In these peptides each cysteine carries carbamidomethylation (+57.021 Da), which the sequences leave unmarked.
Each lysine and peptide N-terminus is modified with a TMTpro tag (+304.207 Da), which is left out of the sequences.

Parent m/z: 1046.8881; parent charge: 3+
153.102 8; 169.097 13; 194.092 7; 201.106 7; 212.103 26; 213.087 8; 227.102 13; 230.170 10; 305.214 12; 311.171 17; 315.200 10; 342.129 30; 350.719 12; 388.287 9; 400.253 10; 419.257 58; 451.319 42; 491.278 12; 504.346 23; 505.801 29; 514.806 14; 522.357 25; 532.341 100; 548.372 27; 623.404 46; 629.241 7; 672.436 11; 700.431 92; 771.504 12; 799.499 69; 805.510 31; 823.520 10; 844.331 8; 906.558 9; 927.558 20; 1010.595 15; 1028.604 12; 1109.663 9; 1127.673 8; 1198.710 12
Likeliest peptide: NLPAVQTVAPMPEDSAENM[+15.9949]SITAK (confidence 0.55); or NLPAVQTVAPM[+15.9949]PEDSAENMSITAK (confidence 0.30)
Protein: Neurobeachin (Nbea, A0A8I6AP41); Location: 1853-1876; Protein's organism: Rattus norvegicus; Measured neutral mass: 3137.642 Da
Fragment annotation (first sequence):
532.341: b2
700.431: b4
799.499: b5
419.257: b1
623.404: y3
451.319: y1
805.510: y5-H2O
342.129: int. PED
522.357: y2
504.346: a2
927.558: b6
1010.595: b7-H2O
169.097: int. PA
227.102: int. PE
305.214: cleaved tag
1028.604: b7
1198.710: b9
771.504: a5
672.436: a4
823.520: y5
1109.663: b8-H2O
906.558: y6-CH4SO
1127.673: b8
629.241: int. PEDSAE

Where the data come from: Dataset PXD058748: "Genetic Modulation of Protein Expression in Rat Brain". The sample comes from Rattus norvegicus. Sample details: material: whole brain. Enzymatic digestion was performed using trypsin. For these measurements the instrument was Orbitrap Fusion and fragmentation was done by HCD.